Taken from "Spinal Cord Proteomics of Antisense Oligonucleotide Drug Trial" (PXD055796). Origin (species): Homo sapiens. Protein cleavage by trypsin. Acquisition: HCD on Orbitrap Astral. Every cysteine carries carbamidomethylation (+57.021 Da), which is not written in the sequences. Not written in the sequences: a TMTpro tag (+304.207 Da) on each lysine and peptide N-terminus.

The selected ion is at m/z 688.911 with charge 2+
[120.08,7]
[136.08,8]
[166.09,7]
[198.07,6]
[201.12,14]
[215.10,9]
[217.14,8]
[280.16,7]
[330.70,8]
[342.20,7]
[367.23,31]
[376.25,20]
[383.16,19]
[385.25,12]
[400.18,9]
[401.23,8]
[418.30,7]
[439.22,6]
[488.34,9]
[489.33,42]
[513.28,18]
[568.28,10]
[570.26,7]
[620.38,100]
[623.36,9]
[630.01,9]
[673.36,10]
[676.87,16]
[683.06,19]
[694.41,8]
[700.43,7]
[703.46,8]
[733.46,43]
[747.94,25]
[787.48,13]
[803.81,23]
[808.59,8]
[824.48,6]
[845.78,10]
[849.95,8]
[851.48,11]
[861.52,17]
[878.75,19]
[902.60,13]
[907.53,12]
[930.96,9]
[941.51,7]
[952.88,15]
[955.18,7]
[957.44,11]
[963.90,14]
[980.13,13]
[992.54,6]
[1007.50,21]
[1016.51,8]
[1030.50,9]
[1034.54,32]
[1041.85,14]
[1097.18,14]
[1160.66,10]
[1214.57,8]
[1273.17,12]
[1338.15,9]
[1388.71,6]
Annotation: 376.25 [b1] | 489.33 [b2] | 620.38 [b3] | 733.46 [b4] | 861.52 [b5] | 400.18 [internal QGVD]
Proposed sequence: ALMLQGVDLL (95%)
Molecular formula: C56[13C]7H110N12[15N]2O17S; Calculated mass: 1375.8070 Da; Bonds covered: 5 of 9; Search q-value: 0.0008; Protein: 60 kDa heat shock protein, mitochondrial (HSPD1, P10809); Species: Homo sapiens; Observed mass: 1375.807 Da; Termini: one end was not made by the enzyme; Residues whose order the peaks leave open: G6-L10